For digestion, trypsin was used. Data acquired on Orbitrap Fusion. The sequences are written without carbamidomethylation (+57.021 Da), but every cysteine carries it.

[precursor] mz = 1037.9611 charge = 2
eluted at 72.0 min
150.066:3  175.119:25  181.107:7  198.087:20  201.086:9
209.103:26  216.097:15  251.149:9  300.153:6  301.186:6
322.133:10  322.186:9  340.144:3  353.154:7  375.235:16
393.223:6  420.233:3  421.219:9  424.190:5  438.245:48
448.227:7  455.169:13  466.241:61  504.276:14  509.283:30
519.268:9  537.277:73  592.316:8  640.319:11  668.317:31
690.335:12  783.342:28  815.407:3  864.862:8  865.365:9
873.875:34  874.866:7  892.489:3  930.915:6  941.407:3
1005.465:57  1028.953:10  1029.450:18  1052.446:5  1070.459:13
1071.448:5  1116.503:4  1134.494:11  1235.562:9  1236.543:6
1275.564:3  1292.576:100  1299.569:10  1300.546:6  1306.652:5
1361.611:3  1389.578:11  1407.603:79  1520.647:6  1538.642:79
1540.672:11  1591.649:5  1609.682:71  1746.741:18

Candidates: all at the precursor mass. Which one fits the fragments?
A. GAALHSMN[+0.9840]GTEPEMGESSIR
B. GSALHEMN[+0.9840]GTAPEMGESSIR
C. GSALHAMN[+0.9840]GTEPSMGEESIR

GSALHAMN[+0.9840]GTEPSMGEESIR, listed as C. b and y ions matched to peaks: 13 for A, 9 for B and 19 for C.

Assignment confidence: very strong
Assignments: y1+ (175.119), y3+ (375.235), y4+ (504.276), y6+ (690.335), y9+ (1005.465), y11+ (1235.562), y12+ (1292.576), y13+ (1407.603), y14+ (1538.642), y15+ (1609.682), y16+ (1746.741), y16++ (873.875), b3+ (216.097), b5+ (466.241), b6+ (537.277), b7+ (668.317), b8+ (783.342), b10+ (941.407), b11+ (1070.459), y10-H2O+ (1116.503), y16-H2O++ (864.862), y16-NH3++ (865.365), b3-H2O+ (198.087), b5-H2O+ (448.227), b6-H2O+ (519.268), b11-H2O+ (1052.446), a5+ (438.245), a6+ (509.283), a7+ (640.319), p-H2O++ (1028.953), p-NH3++ (1029.450), internal HA-CO (181.107), internal HA (209.103), internal LH (251.149), internal ALH (322.186), internal HAM (340.144), internal ALHA (393.223), internal HAMN[+0.9840] (455.169)